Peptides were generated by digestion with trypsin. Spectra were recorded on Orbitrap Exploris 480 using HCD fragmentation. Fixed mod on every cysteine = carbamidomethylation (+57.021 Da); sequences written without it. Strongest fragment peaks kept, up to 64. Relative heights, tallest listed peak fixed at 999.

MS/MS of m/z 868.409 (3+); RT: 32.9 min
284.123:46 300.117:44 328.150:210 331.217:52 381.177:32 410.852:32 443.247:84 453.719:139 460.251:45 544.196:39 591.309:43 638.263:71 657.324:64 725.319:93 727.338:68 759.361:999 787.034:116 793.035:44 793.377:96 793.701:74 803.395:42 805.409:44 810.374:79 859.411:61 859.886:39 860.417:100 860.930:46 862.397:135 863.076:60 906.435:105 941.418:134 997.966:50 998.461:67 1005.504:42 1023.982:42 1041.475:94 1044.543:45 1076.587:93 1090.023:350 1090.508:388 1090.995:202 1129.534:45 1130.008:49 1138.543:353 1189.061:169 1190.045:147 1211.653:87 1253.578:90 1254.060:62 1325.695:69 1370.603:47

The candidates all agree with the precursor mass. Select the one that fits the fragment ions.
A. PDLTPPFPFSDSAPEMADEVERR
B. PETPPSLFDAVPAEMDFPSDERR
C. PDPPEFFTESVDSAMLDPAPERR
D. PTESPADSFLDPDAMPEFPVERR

Which one? B, PETPPSLFDAVPAEMDFPSDERR.

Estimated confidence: confident, 99%
Fragment matches:
y6	759.361
y20^2+	1138.543
y19^2+	1090.023
b3	328.150
y21^2+	1189.061
y7^2+	453.719
precursor-H2O^3+	862.397
y16^2+	941.418
y7	906.435
y18^2+	1041.475
y12^2+	725.319
y22^2+	1253.578
y14^2+	810.374
y17^2+ M+1	998.461
int(PPSLFD)	657.324
y2	331.217
y17^2+	997.966
y20-NH3^2+	1130.008
y3	460.251
y20-H2O^2+	1129.534
y21^3+	793.035
int(PSD)	300.117